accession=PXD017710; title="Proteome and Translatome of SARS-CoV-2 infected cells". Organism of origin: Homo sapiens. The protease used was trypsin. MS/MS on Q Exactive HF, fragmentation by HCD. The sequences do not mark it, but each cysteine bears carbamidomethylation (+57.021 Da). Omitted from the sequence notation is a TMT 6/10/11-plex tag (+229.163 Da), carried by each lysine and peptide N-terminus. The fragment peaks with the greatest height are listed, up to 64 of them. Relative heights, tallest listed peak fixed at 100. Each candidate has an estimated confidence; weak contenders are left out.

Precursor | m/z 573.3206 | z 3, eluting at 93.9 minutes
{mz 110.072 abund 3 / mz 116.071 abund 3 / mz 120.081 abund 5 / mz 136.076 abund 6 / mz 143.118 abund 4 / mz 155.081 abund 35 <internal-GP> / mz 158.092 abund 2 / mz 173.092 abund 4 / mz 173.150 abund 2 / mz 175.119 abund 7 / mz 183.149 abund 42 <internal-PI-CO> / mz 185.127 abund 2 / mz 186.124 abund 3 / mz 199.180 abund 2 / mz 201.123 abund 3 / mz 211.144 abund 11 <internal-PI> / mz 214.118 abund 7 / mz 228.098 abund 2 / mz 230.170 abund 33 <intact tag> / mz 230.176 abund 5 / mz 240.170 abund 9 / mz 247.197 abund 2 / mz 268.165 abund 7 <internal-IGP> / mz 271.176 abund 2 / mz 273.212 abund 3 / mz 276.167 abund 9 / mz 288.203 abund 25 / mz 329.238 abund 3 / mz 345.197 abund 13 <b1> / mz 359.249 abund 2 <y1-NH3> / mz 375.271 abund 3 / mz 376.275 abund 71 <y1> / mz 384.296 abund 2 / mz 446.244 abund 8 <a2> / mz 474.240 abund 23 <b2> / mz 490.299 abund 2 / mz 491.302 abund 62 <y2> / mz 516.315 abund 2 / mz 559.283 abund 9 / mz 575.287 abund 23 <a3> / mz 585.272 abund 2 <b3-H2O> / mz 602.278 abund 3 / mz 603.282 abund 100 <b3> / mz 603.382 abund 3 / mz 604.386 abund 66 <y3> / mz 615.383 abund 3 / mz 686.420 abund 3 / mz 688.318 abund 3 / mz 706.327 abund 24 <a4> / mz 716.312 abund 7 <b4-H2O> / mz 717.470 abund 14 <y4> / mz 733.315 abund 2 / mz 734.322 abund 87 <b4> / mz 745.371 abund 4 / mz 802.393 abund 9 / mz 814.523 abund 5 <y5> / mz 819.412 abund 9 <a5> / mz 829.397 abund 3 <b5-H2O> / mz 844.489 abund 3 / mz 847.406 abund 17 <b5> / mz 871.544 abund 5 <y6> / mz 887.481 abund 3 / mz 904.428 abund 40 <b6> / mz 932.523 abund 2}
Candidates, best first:
1. DEEMIGPIIDK [99%]
Formula: C70[13C]8H130N14[15N]2O24S; Precursor error: +1.5 ppm; Species: Homo sapiens; Precursor neutral mass: 1716.940 Da